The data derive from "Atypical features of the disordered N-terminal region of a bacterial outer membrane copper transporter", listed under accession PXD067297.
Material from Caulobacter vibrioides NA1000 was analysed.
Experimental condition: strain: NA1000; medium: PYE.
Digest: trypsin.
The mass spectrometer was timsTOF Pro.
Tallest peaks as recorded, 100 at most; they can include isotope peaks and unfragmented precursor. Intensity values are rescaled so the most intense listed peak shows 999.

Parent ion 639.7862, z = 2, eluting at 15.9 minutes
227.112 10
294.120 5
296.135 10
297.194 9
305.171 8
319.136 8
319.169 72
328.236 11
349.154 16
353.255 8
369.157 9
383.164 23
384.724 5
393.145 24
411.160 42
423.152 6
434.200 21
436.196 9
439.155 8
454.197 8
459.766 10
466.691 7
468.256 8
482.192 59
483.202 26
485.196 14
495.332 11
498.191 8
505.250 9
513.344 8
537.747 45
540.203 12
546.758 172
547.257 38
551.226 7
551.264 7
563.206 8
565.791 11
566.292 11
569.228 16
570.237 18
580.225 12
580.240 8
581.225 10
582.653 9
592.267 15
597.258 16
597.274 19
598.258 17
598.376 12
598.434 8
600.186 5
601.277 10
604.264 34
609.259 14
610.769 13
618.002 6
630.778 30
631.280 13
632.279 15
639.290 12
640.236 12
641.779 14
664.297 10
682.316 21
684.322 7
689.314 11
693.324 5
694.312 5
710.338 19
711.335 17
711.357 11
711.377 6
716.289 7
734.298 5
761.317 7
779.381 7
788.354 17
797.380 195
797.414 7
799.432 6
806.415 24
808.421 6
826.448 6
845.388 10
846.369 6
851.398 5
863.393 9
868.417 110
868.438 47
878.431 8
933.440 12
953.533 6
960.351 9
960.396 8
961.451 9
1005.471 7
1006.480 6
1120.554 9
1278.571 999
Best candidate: ADSHASIYDGSR
Estimated confidence: near certain, 99%
PTMs: none | Formula: C52H79N17O21 | Calculated monoisotopic mass: 1277.5636 Da | Precursor mass error: -4.5 ppm | Backbone bonds with an ion: 9 of 11 | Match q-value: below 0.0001
Ions assigned:
- int. SHA, 296.135
- y3, 319.169
- a4, 383.164
- b4-H2O, 393.145
- b4, 411.160
- y4, 434.200
- b5, 482.192
- y10-H2O^2, 537.747
- y10^2, 546.758
- y10^2 13C, 547.257
- b6-H2O, 551.226
- b6, 569.228
- y5-NH3, 580.225
- y5, 597.258
- y11^2, 604.264
- prec-H2O^2, 630.778
- prec-H2O^2 13C, 631.280
- b7-H2O, 664.297
- b7, 682.316
- y6-NH3, 693.324
- y6, 710.338
- y7, 797.380
- b8, 845.388
- y8-NH3, 851.398
- y8, 868.417
- b9, 960.396
- y9, 1005.471
- y9 13C, 1006.480
- prec, 1278.571